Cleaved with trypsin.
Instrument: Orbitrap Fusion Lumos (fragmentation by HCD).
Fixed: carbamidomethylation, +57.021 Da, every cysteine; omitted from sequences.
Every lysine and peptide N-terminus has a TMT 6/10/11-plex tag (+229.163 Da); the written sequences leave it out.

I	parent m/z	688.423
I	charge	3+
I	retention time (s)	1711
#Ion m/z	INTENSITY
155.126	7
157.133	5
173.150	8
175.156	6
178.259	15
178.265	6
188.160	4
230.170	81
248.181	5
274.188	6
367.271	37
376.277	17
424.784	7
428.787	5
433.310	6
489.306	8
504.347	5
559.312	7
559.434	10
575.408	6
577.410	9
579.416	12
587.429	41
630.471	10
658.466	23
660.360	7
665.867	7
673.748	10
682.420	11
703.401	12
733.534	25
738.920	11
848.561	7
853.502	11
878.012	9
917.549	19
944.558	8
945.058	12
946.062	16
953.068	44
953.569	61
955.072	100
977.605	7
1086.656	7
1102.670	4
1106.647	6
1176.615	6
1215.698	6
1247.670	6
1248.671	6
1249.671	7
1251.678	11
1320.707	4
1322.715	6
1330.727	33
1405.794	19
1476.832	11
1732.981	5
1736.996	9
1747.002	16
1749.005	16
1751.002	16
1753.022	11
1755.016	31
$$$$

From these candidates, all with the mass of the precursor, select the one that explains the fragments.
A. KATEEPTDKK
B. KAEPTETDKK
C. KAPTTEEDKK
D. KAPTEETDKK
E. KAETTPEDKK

C
Matching the b and y ions to the spectrum gives 14 for A, 14 for B, 19 for C, 15 for D and 17 for E.

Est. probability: 0.99
Peak identities: y1 (376.277), y2 (733.534), y2++ (367.271), y3 (848.561), y3++ (424.784), y4 (977.605), y4++ (489.306), y5 (1106.647), y8 (1405.794), y8++ (703.401), y9 (1476.832), y9++ (738.920), b1 (587.429), b2 (658.466), b4++ (428.787), b6 (1086.656), b7 (1215.698), b8 (1330.727), b8++ (665.867), a1 (559.434), a2 (630.471), p-H2O+++ (682.420), whole tag (230.170)